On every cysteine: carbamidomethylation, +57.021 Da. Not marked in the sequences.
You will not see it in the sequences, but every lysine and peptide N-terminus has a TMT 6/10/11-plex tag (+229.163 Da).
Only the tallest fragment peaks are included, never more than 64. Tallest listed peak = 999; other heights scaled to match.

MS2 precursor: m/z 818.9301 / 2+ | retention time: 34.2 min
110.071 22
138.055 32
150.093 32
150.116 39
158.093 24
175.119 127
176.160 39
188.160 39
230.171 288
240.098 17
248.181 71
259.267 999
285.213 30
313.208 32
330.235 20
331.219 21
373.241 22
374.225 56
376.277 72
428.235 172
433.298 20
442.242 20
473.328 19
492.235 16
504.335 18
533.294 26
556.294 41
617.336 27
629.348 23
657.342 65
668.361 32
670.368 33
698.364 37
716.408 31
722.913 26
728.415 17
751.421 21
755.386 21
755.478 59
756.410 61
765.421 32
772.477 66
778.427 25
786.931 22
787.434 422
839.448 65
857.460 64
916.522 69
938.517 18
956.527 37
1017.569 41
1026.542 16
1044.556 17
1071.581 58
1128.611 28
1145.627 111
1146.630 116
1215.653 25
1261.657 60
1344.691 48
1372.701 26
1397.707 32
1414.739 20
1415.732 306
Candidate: M(+15.99)DQTVTVSANAVR 90%
PTMs: oxidation on M1 | Explained intensity: 30% | Backbone bonds with an ion: 6 of 12 | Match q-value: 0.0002 | Organism: Bacillus subtilis | Precursor neutral mass: 1635.846 Da
Fragment ions: 175.12: y1, 617.34: y6, 716.41: y7, 916.52: y9, 1017.57: y10, 1145.63: y11, 492.24: b2, 158.09: y1-NH3, 442.24: y4-NH3, 1128.61: y11-NH3, 428.24: b2-CH4SO, 556.29: b3-CH4SO, 657.34: b4-CH4SO, 756.41: b5-CH4SO, 857.46: b6-CH4SO, 956.53: b7-CH4SO, 786.93: prec-CH4SO^2, 230.17: tag ion, 1146.63: y11 M+1

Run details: organism=Bacillus subtilis PY79. The enzyme used for digestion was trypsin. The experiment used Orbitrap Fusion as its mass spectrometer.